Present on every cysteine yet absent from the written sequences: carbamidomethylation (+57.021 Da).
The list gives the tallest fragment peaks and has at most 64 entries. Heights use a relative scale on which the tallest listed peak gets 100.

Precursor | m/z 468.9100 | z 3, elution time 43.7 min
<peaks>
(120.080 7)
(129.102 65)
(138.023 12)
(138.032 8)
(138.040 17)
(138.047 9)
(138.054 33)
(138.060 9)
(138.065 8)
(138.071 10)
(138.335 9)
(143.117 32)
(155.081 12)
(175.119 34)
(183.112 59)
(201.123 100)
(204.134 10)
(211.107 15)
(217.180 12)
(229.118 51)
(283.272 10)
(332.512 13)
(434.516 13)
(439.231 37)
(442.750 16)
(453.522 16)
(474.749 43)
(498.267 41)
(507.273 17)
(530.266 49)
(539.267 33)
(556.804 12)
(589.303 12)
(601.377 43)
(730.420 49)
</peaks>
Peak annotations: {"175.119": "y1 +R", "601.377": "y5", "730.420": "y6 +E", "439.231": "y7(2+) +M[Oxidation]", "474.749": "y8(2+) +A", "539.267": "y9(2+) +E", "229.118": "b2 +EV", "442.750": "y8-CH4SO(2+)", "507.273": "y9-CH4SO(2+)", "530.266": "y9-H2O(2+)", "211.107": "b2-H2O", "201.123": "a2"}
Putative peptide: EVVEAM[Oxidation]EGQLKR (confidence 0.99)
Formula: C58H101N17O21S | Calculated mass: 1403.7079 Da | Explained intensity: 53% | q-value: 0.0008 | Observed mass: 1403.708 Da | Stretches of unproven order: E1-V2, G8-K11

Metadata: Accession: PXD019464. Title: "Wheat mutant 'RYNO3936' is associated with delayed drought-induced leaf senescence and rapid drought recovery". The sample material stems from Triticum aestivum. The digest was prepared with trypsin. Note that the instrument was Orbitrap Fusion.